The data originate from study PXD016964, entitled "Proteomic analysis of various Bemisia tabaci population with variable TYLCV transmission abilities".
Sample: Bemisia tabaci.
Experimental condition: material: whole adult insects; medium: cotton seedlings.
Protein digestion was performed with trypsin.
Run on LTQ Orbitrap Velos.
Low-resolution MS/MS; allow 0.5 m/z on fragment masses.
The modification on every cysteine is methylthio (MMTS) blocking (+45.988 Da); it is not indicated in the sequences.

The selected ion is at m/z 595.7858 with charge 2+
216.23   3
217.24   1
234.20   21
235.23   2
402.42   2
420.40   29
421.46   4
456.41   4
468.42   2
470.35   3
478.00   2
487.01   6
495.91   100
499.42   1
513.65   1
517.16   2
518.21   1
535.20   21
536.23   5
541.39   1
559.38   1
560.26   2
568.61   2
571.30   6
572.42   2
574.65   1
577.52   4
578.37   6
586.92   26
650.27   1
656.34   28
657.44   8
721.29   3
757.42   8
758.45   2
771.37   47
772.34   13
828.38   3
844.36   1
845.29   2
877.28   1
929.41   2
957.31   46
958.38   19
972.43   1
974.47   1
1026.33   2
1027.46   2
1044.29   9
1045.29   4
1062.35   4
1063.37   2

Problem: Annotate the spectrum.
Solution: 234.20 y2 | 420.40 y4 | 535.20 y5 | 721.29 y7 | 495.91 y9(2+) | 560.26 y10(2+) | 470.35 b4 | 656.34 b6 | 771.37 b7 | 828.38 b8 | 957.31 b9 | 1044.29 b10 | 216.23 y2-18 | 1026.33 b10-18 | 586.92 parent-18(2+) | 421.46 y4 13C | 536.23 y5 13C | 657.44 b6 13C | 772.34 b7 13C | 958.38 b9 13C | 1045.29 b10 13C

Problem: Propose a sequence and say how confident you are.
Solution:
- AELRADDGESK, probability 99%

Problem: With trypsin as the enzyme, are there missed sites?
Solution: Count: 1. Location: after R4.

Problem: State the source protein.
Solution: Tropomyosin (BEMITA_LOCUS3840, A0A9P0CAC4), residues 179 to 189.

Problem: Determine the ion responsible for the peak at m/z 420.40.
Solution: You are looking at y4 at m/z 420.40, which corresponds to the last 4 residues (GESK), charge 1+.

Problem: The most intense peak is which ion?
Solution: m/z 495.91 is y9(2+): the last 9 residues (LRADDGESK), charge 2+.